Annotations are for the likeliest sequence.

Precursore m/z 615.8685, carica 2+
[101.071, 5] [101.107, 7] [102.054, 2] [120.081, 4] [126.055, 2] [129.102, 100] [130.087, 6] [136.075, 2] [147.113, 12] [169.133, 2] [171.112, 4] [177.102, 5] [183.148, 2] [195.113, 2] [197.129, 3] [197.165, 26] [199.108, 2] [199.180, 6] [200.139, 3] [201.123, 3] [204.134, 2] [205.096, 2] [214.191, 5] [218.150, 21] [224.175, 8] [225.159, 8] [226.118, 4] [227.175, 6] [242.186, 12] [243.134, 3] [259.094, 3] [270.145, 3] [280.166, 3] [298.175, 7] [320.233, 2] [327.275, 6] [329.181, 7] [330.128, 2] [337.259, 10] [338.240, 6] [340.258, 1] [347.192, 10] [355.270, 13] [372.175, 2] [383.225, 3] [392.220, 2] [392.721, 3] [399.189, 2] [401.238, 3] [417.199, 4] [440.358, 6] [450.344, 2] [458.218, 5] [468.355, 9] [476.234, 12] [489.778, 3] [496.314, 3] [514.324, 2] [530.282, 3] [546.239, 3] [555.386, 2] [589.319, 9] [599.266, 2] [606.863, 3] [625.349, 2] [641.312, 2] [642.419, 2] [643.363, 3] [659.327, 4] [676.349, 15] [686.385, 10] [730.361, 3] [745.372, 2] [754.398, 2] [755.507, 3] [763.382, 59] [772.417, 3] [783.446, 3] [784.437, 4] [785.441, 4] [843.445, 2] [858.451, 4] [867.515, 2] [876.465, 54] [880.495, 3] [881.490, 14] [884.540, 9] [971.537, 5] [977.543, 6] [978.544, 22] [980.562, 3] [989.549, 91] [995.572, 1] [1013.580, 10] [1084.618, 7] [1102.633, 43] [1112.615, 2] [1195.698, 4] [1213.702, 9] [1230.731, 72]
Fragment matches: a1 = 101.11; imm(E) = 102.05; y1-H2O = 129.10; y1-NH3 = 130.09; y1 = 147.11; int(LL-CO) = 199.18; y2-H2O = 200.14; y2-NH3 = 201.12; a2 = 214.19; y2 = 218.15; b2-H2O = 224.18; b2-NH3 = 225.16; int(LL) = 227.18; b2 = 242.19; int(LE) = 243.13; int(EE) = 259.09; a3 = 327.28; y3-H2O = 329.18; int(EEA) = 330.13; b3-H2O = 337.26; b3-NH3 = 338.24; int(LLL) = 340.26; y3 = 347.19; b3 = 355.27; int(LEE) = 372.18; int(LLSS) = 401.24; int(SSLE) = 417.20; a4 = 440.36; b4-H2O = 450.34; b4 = 468.36; y4 = 476.23; b5 = 555.39; y5 = 589.32; precursor-H2O^2 = 606.86; b6 = 642.42; y6-NH3 = 659.33; y6 = 676.35; y7-H2O = 745.37; b7 = 755.51; y7 = 763.38; y8-H2O = 858.45; b8-NH3 = 867.52; y8 = 876.47; b8 = 884.54; y9-H2O = 971.54; y9 = 989.55; b9-H2O = 995.57; b9 = 1013.58; b10 = 1084.62; y10 = 1102.63; precursor = 1230.73
Candidates: {"KLLLSSLEEAK": 0.99}
Chemical formula: C55H99N13O18 | Cleavages seen: 10 of 10 | Order not fixed by the main ion series: none

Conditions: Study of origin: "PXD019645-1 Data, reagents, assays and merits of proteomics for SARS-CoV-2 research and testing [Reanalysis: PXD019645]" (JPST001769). Proteolysis was carried out with trypsin. Spectra from Orbitrap Fusion Lumos.